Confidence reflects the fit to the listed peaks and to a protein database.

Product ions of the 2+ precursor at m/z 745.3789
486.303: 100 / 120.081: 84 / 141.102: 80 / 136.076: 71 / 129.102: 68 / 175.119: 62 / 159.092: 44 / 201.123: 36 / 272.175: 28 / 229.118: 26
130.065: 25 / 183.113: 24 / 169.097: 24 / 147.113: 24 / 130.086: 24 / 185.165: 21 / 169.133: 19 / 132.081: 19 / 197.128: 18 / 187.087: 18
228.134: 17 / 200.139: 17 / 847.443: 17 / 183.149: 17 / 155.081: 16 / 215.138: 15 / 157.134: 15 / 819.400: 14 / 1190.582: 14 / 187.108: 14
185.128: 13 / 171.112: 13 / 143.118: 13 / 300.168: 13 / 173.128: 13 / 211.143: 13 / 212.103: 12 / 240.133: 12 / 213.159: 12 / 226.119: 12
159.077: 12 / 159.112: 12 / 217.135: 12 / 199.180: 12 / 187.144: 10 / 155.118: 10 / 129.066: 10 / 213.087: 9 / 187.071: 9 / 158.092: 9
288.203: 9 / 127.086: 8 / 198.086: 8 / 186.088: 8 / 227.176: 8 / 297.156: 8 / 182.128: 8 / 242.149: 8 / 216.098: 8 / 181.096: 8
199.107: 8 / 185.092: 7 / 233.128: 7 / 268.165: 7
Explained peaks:
| m/z | ion |
|---|---|
| 175.119 | y1 +R |
| 288.203 | y2 +L |
| 486.303 | y4 +PT |
| 819.400 | y7 +MSD |
| 1190.582 | y11 |
| 300.168 | b2 +IW |
| 158.092 | y1-NH3 |
| 272.175 | a2 |
| 159.092 | W immonium |
First choice: IWSGNIMSDPTLR [moderate, 65%]

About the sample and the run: Long-term metaproteomics, resolved with metagenomes, was combined with ex situ kinetic tests to study the ecophysiology of a nitrous oxide (N2O)-emitting wastewater treatment plant community across seasons. The aim was to find the environmental and operational triggers of nitrification imbalance that lead to N2O emissions. Runs are activated sludge biomass samples collected over time. Sample details: organism: wastewater treatment plant microbial community; extract: total protein, tryptic peptides. Peptides were produced with trypsin as the protease. Mass spectrometer: Q Exactive Plus. Fragmentation method: HCD.